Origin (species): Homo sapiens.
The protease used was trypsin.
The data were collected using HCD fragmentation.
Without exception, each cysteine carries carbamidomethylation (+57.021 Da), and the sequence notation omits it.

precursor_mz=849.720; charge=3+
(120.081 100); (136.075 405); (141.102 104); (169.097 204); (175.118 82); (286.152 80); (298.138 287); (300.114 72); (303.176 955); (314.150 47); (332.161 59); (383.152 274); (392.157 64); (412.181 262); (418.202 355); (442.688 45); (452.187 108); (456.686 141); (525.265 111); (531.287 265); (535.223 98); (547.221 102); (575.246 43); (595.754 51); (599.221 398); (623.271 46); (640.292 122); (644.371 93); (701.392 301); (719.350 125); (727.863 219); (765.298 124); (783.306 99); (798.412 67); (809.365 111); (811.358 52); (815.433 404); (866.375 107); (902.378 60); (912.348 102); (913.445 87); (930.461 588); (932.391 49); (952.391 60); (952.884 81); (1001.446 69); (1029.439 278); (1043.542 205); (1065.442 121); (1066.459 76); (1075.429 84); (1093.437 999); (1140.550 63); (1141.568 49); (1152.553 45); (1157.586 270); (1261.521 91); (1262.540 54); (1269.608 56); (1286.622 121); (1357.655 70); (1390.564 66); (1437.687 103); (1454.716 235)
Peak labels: y1 +R 175.118, y2 +Q 303.176, y3 +D 418.202, y4 +I 531.287, y5 +L 644.371, y6 +G 701.392, y7 +N 815.433, y8 +D 930.461, y9 +L 1043.542, y10 +N 1157.586, y11 +E 1286.622, y12 +A 1357.655, y13 +P 1454.716, y13 2+ 727.863, b4 452.187, b5 +M[Oxidation] 599.221, b5 2+ 300.114, b7 +PS 783.306, b7 2+ 392.157, b9 +FY 1093.437, b9 2+ 547.221, b10 2+ +P 595.754, b11 +A 1261.521, b12 +E 1390.564, b17 2+ 952.391, y2-NH3 286.152, y7-NH3 798.412, y10-NH3 1140.550, y11-NH3 1269.608, y13-NH3 1437.687, y13-NH3 2+ 719.350, b5-CH4SO 535.223, b7-H2O 765.298, b7-H2O 2+ 383.152, b8-CH4SO 866.375, b8-H2O 2+ 456.686, b9-CH4SO 1029.439, b9-H2O 1075.429, a9 1065.442, PA-CO internal 141.102, PA internal 169.097, PAE internal 298.138, PSF-H2O internal 314.150, PSF internal 332.161, PAEN internal 412.181, PAENL internal 525.265, PAENLD internal 640.292, imm. F 120.081, imm. Y 136.075, b17 2+ isotope 952.884
Leading candidate: HGEQM[Oxidation]PSFYPAENLDNGLIDQR - high
PTMs: oxidation on M5 | Chemical formula: C109H163N31O38S | Bonds covered: 16 of 21 | Source protein: Sterile alpha motif domain-containing protein 3 (SAMD3, Q8N6K7) | Residues: 102-123 | Species: Homo sapiens | Residues whose order the peaks leave open: H1-Q4, P6-S7, F8-Y9